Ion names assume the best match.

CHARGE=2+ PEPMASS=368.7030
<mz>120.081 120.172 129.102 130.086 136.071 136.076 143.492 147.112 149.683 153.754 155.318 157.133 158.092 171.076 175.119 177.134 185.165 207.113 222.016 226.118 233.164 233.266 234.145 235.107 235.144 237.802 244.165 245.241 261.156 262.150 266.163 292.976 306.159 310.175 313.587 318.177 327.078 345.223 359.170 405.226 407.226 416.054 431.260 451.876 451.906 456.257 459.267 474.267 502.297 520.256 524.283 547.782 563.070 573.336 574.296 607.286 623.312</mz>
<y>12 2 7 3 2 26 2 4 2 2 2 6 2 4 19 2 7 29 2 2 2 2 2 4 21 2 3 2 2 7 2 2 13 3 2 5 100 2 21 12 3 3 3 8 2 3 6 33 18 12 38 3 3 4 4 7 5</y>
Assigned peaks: {"y1 +K": 147.112, "y2 +N": 261.156, "y3 +G": 318.177, "y4 +I": 431.260, "y5 +A": 502.297, "b2 +SF": 235.107, "y1-H2O": 129.102, "y1-NH3": 130.086, "a2": 207.113, "immonium F": 120.081}
Best candidate: SFAIGNK [0.90]; or SFALGNK [0.05]
Monoisotopic mass: 735.3915 Da
Precursor mass error: -0.1 ppm
Intensity explained: 17%
Bonds covered: 5 of 6
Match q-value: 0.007
Measured neutral mass: 735.391 Da
Residues whose order the peaks leave open: S1-F2

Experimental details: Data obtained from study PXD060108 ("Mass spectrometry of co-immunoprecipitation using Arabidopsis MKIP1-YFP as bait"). organism=Arabidopsis thaliana. The digest was prepared with trypsin. Data were collected on Q Exactive. Multiply charged fragments may be listed at their singly charged m/z, since the data were charge-deconvoluted.